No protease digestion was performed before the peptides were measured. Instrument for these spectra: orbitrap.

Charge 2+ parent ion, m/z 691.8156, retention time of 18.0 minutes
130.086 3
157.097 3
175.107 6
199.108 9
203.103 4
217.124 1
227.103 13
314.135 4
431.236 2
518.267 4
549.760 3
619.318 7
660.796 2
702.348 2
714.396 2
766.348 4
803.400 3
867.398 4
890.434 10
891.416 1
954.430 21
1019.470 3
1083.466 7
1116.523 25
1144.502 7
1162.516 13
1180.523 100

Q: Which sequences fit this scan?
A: TTPESTM[Oxidation]TSGQAR 99%

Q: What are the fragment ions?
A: 175.107 a2 | 199.108 int(TP) | 203.103 b2 | 227.103 int(PE) | 314.135 int(PES) | 431.236 y4 | 518.267 y5 | 619.318 y6 | 702.348 y7-CH4SO | 766.348 y7 | 803.400 y8-CH4SO | 867.398 y8 | 890.434 y9-CH4SO | 954.430 y9 | 1019.470 y10-CH4SO | 1083.466 y10 | 1116.523 y11-CH4SO | 1162.516 y11-H2O | 1180.523 y11

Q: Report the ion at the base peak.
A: m/z 1180.523 represents y11, namely the last 11 residues (PESTMTSGQAR), charge 1+.

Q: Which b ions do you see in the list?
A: b2.

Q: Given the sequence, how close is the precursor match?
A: m/z calculated: 691.8145. Resulting error: +1.7 ppm.

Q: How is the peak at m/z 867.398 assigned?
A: The peak at m/z 867.398 comes from y8, that is, the last 8 residues (TMTSGQAR), charge 1+.